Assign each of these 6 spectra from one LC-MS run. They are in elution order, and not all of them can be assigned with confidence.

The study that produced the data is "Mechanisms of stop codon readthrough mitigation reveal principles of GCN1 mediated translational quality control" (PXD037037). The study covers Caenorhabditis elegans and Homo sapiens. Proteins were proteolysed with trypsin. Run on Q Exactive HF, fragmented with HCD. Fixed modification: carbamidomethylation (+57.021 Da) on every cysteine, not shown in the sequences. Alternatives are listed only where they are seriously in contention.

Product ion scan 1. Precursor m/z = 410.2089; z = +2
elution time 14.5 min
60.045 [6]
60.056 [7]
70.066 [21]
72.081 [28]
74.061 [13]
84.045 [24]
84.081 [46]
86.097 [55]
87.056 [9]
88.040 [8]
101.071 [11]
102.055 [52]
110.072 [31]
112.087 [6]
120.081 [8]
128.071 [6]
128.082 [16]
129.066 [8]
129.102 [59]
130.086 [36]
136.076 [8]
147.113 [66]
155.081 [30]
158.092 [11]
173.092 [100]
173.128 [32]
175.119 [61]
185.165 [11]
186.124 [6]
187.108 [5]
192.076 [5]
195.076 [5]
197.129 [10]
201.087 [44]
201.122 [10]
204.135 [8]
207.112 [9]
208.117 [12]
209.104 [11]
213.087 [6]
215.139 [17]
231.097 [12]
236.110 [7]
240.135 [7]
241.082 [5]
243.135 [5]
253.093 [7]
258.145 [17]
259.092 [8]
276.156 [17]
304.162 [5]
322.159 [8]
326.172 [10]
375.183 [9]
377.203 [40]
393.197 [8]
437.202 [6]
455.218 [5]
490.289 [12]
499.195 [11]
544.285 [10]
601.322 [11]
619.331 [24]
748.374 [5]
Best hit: AEEITEK (98%)
Chemical formula: C34H58N8O15; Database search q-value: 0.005
Interpreted peaks: imm T = 74.061 | imm E-H2O = 84.045 | imm K-NH3 = 84.081 | imm L/I = 86.097 | imm E = 102.055 | y1-H2O = 129.102 | y1-NH3 = 130.086 | y1 = 147.113 | a2 = 173.092 | b2 = 201.087 | y2-H2O = 258.145 | y2 = 276.156 | y3 = 377.203 | y4 = 490.289 | y5-H2O = 601.322 | y5 = 619.331 | y6 = 748.374

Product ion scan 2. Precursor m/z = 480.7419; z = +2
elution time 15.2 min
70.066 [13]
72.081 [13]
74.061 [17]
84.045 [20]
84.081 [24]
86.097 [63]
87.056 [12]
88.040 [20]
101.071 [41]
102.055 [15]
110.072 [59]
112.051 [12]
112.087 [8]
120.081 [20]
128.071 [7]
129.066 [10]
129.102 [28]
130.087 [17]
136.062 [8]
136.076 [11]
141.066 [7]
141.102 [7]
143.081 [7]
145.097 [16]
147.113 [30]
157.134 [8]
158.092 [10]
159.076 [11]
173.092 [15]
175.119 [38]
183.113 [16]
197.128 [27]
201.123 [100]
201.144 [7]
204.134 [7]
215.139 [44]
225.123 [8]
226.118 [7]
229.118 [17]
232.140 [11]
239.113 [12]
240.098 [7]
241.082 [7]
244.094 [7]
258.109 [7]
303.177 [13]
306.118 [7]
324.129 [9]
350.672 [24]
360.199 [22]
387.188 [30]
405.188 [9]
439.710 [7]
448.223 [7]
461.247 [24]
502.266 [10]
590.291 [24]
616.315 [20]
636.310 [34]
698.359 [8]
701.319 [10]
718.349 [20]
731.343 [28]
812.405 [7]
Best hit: EIQETGAGR (99%)
Chemical formula: C38H65N13O16; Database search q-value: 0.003; From protein: Protein kinase C-like 1B (pkc-1, P34885)
Interpreted peaks: imm T = 74.061 | imm E-H2O = 84.045 | imm L/I = 86.097 | imm Q = 101.071 | a1 = 102.055 | imm R-NH3 = 112.087 | y1-NH3 = 158.092 | y1 = 175.119 | a2 = 215.139 | b2-H2O = 225.123 | y2 = 232.140 | y3 = 303.177 | y7-H2O^2+ = 350.672 | y4 = 360.199 | y5 = 461.247 | y6 = 590.291 | y7-NH3 = 701.319 | y7 = 718.349

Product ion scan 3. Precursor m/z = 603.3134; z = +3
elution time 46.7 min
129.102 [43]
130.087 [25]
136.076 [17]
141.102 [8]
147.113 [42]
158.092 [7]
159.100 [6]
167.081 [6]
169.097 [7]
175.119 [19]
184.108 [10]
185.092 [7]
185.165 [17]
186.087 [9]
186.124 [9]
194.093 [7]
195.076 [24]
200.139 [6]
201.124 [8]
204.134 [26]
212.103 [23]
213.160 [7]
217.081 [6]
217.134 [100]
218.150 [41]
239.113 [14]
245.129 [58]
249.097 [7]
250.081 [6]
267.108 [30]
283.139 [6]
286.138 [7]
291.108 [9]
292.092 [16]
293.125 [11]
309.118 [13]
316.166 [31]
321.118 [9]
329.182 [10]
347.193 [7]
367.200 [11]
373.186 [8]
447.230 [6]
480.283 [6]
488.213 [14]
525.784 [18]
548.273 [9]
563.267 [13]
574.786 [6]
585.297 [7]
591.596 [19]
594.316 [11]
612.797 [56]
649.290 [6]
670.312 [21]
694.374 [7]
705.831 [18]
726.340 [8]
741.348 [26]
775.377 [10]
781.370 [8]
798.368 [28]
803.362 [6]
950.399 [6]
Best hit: no confident match

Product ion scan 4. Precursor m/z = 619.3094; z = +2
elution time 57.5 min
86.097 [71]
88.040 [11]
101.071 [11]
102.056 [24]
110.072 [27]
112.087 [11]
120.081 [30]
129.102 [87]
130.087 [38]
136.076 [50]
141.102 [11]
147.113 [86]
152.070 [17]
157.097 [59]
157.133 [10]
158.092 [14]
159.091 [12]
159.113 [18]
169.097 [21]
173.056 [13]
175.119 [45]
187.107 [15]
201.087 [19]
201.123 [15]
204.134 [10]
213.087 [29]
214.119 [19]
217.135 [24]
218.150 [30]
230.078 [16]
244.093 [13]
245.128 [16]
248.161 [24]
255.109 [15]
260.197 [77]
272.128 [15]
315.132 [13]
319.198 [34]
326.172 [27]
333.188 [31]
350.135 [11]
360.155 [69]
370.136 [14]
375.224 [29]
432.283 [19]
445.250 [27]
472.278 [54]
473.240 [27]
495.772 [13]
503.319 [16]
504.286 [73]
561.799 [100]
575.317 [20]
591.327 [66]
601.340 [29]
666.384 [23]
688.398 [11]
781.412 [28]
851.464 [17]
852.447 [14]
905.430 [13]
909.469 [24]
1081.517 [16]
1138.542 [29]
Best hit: DDRYLIEGTR (90%)
Chemical formula: C52H84N16O19; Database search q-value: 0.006; From protein: Neuroglian (sax-7, Q53U87)
Interpreted peaks: imm L/I = 86.097 | a1 = 88.040 | imm E = 102.056 | imm R-NH3 = 112.087 | imm Y = 136.076 | y1-NH3 = 158.092 | y1 = 175.119 | y3 = 333.188 | b3-NH3 = 370.136 | y8-NH3^2+ = 495.772 | y8^2+ = 504.286 | y9^2+ = 561.799 | y5 = 575.317 | y6 = 688.398 | y7 = 851.464 | b7 = 905.430

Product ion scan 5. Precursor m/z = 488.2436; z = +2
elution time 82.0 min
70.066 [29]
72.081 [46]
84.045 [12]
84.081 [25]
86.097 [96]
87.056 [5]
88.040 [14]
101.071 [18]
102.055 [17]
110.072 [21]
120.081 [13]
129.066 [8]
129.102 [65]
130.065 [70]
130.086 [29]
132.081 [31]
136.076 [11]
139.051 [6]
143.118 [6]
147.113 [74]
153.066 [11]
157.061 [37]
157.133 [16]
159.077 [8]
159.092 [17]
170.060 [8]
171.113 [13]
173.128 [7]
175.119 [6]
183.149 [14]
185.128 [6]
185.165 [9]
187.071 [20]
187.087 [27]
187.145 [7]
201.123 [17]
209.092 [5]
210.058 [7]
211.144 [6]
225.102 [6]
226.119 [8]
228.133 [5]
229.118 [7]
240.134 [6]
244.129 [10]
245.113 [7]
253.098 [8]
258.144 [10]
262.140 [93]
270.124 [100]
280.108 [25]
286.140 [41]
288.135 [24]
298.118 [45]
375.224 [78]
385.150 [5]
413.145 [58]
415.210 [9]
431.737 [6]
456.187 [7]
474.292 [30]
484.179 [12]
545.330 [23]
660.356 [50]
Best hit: unidentified

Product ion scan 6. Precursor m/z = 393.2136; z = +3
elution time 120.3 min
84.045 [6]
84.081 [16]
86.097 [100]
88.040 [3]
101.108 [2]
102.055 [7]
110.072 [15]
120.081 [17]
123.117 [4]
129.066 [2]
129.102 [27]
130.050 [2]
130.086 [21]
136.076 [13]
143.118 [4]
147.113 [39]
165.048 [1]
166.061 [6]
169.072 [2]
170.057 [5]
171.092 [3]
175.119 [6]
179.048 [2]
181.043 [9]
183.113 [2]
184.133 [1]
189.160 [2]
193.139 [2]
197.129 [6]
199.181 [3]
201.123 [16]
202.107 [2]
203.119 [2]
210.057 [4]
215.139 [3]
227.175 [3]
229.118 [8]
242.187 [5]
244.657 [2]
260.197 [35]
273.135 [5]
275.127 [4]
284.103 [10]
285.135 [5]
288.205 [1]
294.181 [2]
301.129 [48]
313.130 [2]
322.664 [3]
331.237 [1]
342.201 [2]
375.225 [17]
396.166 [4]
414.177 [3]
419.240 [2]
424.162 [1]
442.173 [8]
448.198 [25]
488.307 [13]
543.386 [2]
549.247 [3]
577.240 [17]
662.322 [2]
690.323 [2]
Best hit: YHFEILDLK (95%)
Chemical formula: C57H84N12O15; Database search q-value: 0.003; From protein: Serine/threonine-protein phosphatase 2A regulatory subunit rsa-1 (rsa-1, O02217)
Interpreted peaks: imm E-H2O = 84.045 | imm K-NH3 = 84.081 | imm L/I = 86.097 | imm D = 88.040 | imm K = 101.108 | imm E = 102.055 | imm H = 110.072 | imm F = 120.081 | y1-H2O = 129.102 | y1-NH3 = 130.086 | imm Y = 136.076 | y1 = 147.113 | internal-IL-CO = 199.181 | internal-LD-CO = 201.123 | internal-IL = 227.175 | internal-LD = 229.118 | y2-H2O = 242.187 | y4^2+ = 244.657 | y2 = 260.197 | a2 = 273.135 | internal-HF = 285.135 | b2 = 301.129 | internal-ILD = 342.201 | y3 = 375.225 | internal-HFE-H2O = 396.166 | internal-HFE = 414.177 | b3 = 448.198 | y4 = 488.307 | a4 = 549.247 | b4 = 577.240 | b5 = 690.323